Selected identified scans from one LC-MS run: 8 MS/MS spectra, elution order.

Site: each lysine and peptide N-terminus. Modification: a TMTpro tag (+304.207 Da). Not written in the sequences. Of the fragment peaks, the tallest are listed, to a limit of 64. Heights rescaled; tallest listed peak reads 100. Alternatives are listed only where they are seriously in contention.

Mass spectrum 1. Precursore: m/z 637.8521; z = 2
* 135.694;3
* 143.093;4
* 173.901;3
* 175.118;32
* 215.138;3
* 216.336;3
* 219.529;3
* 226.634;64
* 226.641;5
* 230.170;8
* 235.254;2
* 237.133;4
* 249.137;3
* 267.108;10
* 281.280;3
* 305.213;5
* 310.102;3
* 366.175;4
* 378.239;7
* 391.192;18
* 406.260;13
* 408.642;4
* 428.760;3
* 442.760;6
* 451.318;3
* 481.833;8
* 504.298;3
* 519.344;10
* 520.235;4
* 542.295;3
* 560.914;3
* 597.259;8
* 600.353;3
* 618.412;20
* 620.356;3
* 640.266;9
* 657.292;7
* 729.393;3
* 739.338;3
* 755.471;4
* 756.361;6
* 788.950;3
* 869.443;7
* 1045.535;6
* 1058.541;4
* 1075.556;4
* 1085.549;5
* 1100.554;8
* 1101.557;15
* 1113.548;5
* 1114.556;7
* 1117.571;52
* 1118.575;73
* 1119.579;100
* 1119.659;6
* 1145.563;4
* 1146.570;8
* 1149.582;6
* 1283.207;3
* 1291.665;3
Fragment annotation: 175.118 y1 +R, 391.192 y3 +SE, 520.235 y4 +E, 657.292 y5 +H, 756.361 y6 +V, 869.443 y7 +I, 406.260 b1 +T, 519.344 b2 +I, 618.412 b3 +V, 755.471 b4 +H, 378.239 b4++, 442.760 b5++ +E, 640.266 y5-NH3, 739.338 y6-NH3, 366.175 int. VHE, 305.213 tag ion
Possible peptides:
#1 TIVHESER, 99%
Modified residues: only the fixed ones; Formula: C48[13C]7H92N14[15N]2O18; Matched intensity: 25%; Bonds covered: 6 of 7

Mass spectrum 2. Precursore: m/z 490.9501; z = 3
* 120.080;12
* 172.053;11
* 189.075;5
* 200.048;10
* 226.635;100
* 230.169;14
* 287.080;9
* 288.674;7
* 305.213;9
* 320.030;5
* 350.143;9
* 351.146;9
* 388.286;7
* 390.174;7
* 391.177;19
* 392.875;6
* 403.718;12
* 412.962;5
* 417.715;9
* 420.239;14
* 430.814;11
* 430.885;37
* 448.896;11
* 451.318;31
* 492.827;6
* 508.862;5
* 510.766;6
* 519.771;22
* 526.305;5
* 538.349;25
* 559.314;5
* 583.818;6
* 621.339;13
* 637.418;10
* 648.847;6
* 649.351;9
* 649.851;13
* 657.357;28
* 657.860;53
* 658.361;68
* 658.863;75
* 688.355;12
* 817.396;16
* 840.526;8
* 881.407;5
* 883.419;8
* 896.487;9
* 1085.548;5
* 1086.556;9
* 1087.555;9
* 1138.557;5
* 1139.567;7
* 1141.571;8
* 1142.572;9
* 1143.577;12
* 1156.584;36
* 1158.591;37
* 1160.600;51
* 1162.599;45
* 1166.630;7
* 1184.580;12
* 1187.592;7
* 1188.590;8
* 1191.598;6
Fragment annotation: 451.318 y1 +K, 538.349 y2 +S, 637.418 y3 +V, 526.305 y6++ +REE, 420.239 b1 +D, 288.674 b2++ +R, 417.715 b4++ +EE, 510.766 b6++ +VS, 559.314 b2-NH3, 688.355 b3-NH3, 817.396 b4-NH3, 305.213 tag ion
Possible peptides:
#1 DREEVSK, 90%
Modified residues: only the fixed ones; Formula: C50[13C]14H109N13[15N]4O21; Matched intensity: 14%; Bonds covered: 5 of 6

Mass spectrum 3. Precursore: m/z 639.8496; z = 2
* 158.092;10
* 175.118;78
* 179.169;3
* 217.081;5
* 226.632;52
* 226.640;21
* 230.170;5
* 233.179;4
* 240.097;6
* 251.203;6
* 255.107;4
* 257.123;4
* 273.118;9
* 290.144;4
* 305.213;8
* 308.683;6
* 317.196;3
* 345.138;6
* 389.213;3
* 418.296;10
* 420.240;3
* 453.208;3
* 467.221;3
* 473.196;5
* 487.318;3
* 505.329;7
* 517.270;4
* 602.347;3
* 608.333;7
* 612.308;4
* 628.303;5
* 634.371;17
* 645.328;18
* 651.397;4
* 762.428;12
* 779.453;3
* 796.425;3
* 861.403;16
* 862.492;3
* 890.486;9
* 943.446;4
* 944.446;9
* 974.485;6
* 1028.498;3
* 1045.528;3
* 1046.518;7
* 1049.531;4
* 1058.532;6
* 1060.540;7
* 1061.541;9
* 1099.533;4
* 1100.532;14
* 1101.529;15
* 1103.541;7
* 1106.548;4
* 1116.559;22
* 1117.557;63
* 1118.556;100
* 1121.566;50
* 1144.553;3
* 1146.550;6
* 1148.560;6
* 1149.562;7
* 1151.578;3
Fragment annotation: 175.118 y1 +R, 290.144 y2 +D, 389.213 y3 +V, 517.270 y4 +Q, 645.328 y5 +Q, 861.403 y7 +SE, 418.296 b1 +L, 505.329 b2 +S, 634.371 b3 +E, 762.428 b4 +Q, 890.486 b5 +Q, 158.092 y1-NH3, 273.118 y2-NH3, 628.303 y5-NH3, 487.318 b2-H2O, 862.492 a5, 345.138 int. SEQ, 473.196 int. SEQQ, 305.213 tag ion
Possible peptides:
#1 LSEQQVDR, 99%
Modified residues: only the fixed ones; Formula: C47[13C]7H92N14[15N]2O19; Matched intensity: 31%; Bonds covered: 7 of 7

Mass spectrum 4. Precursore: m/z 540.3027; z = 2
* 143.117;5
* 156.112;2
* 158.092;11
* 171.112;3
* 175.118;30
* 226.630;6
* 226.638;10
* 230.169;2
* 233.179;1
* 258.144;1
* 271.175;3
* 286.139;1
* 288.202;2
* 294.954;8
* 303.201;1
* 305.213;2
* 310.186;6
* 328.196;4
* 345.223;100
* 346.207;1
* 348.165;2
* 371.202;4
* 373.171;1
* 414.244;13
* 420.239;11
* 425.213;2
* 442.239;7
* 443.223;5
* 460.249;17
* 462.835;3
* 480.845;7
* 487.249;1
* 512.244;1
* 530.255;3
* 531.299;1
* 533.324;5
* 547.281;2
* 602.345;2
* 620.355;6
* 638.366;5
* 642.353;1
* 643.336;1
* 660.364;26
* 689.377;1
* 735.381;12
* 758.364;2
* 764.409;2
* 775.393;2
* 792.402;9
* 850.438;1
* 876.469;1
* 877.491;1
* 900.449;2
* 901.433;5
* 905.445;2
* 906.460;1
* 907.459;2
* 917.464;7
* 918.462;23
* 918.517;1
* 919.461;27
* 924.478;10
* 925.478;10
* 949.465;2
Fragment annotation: 175.118 y1 +R, 288.202 y2 +L, 345.223 y3 +G, 460.249 y4 +D, 547.281 y5 +S, 660.364 y6 +L, 420.239 b1 +D, 533.324 b2 +L, 620.355 b3 +S, 735.381 b4 +D, 792.402 b5 +G, 158.092 y1-NH3, 271.175 y2-NH3, 328.196 y3-NH3, 442.239 y4-H2O, 443.223 y4-NH3, 530.255 y5-NH3, 642.353 y6-H2O, 643.336 y6-NH3, 602.345 b3-H2O, 764.409 a5, 531.299 parent-H2O++, 143.117 int. GL-CO, 171.112 int. GL, 286.139 int. DGL, 373.171 int. LSDG, 305.213 tag ion
Possible peptides:
#1 DLSDGLR, 99%
Modified residues: only the fixed ones; Formula: C39[13C]7H79N11[15N]2O16; Matched intensity: 61%; Bonds covered: 6 of 6

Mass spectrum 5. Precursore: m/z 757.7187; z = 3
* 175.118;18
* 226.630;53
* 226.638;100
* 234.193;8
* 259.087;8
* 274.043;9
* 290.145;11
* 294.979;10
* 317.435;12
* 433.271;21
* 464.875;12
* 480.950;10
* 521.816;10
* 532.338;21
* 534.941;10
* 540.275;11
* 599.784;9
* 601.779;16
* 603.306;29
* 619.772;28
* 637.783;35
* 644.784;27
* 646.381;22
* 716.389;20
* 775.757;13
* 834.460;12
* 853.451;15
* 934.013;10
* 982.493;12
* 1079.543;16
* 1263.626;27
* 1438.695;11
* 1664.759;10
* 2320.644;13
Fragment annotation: 175.118 y1 +R, 290.145 y2 +D, 603.306 y5 +LAE, 716.389 y6 +L, 853.451 y7 +H, 982.493 y8 +E, 1079.543 y9 +P, 540.275 y9++, 1263.626 y11 +PS, 433.271 b1 +Q, 532.338 b2 +V, 646.381 b3 +N, 834.460 b5 +ST
Possible peptides:
#1 QVNSTSSPSPEHLLAEDR, 99%
Modified residues: only the fixed ones; Formula: C89[13C]7H156N26[15N]2O35; Matched intensity: 36%; Bonds covered: 12 of 17

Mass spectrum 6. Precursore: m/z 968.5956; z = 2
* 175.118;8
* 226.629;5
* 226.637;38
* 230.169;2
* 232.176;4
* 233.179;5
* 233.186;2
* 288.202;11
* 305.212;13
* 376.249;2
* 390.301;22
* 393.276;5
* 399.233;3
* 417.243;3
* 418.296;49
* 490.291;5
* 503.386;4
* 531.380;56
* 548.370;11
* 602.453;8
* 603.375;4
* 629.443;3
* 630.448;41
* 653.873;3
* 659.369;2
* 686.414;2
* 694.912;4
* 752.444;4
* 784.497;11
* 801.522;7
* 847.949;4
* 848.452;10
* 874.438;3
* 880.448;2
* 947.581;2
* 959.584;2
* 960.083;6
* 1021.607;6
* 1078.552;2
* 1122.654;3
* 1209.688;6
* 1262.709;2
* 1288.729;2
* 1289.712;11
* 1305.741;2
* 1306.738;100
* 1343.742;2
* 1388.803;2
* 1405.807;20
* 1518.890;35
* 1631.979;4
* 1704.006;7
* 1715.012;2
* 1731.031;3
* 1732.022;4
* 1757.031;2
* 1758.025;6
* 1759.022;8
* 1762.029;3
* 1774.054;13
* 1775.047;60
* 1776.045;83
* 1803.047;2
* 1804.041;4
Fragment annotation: 548.370 y2 +PK, 801.522 y4 +PR, 1021.607 y6 +GY, 1122.654 y7 +T, 1209.688 y8 +S, 1306.738 y9 +P, 653.873 y9++, 1405.807 y10 +V, 1518.890 y11 +L, 418.296 b1 +I, 531.380 b2 +L, 630.448 b3 +V, 694.912 b10++, 784.497 y4-NH3, 1288.729 y9-H2O, 1289.712 y9-NH3, 390.301 a1, 503.386 a2, 602.453 a3, 959.584 parent-H2O++, 960.083 parent-NH3++, 305.212 tag ion
Possible peptides:
#1 ILVPSTGYPRPK, 99%
Modified residues: only the fixed ones; Formula: C78[13C]14H152N18[15N]4O22; Matched intensity: 55%; Bonds covered: 8 of 11

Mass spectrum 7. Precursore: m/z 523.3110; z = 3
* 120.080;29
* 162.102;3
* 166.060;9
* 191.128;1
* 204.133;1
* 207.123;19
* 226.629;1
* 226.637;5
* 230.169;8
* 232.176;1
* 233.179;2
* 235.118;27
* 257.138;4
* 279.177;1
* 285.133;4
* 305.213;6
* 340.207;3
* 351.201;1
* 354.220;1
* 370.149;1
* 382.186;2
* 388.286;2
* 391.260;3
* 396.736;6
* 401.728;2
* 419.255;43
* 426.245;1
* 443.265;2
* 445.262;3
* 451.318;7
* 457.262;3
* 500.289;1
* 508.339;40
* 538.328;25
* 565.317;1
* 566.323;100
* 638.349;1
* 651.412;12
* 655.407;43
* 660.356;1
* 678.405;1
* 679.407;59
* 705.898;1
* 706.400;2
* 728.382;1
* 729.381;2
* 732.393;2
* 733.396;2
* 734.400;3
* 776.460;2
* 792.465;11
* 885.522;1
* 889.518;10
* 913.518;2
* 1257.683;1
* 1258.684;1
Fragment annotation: 451.318 y1 +K, 508.339 y2 +G, 655.407 y3 +F, 792.465 y4 +H, 396.736 y4++, 889.518 y5 +P, 445.262 y5++, 419.255 b1 +N, 566.323 b2 +F, 679.407 b3 +L, 776.460 b4 +P, 913.518 b5 +H, 457.262 b5++, 391.260 a1, 538.328 a2, 651.412 a3, 885.522 a5, 207.123 int. PH-CO, 235.118 int. PH, 257.138 int. HF-CO, 285.133 int. HF, 382.186 int. PHF, 120.080 imm. F, 305.213 tag ion
Possible peptides:
#1 NFLPHFGK, 99%
Modified residues: only the fixed ones; Formula: C63[13C]14H116N14[15N]4O16; Matched intensity: 87%; Bonds covered: 7 of 7

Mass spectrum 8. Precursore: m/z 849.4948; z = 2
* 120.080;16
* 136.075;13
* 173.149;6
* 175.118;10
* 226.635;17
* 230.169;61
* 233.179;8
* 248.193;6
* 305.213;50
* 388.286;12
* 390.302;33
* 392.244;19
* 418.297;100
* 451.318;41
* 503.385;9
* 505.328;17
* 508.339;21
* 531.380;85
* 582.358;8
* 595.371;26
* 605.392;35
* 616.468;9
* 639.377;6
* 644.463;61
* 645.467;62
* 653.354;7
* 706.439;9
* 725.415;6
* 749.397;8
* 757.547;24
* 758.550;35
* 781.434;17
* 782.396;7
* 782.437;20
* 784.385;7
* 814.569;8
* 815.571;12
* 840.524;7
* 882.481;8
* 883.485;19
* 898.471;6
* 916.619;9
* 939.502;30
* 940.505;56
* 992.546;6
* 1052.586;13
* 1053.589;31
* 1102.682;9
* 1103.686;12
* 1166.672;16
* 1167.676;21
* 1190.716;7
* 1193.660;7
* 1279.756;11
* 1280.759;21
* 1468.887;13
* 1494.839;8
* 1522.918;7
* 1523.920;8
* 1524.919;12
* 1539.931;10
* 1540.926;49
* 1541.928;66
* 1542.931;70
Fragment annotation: 451.318 y1 +K, 508.339 y2 +G, 605.392 y3 +P, 706.439 y4 +T, 1193.660 y8, 392.244 b1 +S, 505.328 b2 +L, 992.546 b6, 120.080 imm. F, 305.213 tag ion
Possible peptides:
#1 SLPFGWTPGK, 90%
Modified residues: only the fixed ones; Formula: C69[13C]14H126N14[15N]4O19; Matched intensity: 16%; Bonds covered: 6 of 9

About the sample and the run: The biological source of the sample is Mus musculus. The study examines age-related changes in protein solubility (the insoluble proteome) in mouse tibialis anterior muscle. Soluble and insoluble tissue fractions from mice of different ages were labelled with 18-plex TMT, pooled, and fractionated before LC-MS/MS. Proteins were proteolysed with trypsin. Run on Orbitrap Exploris 480, fragmented with HCD.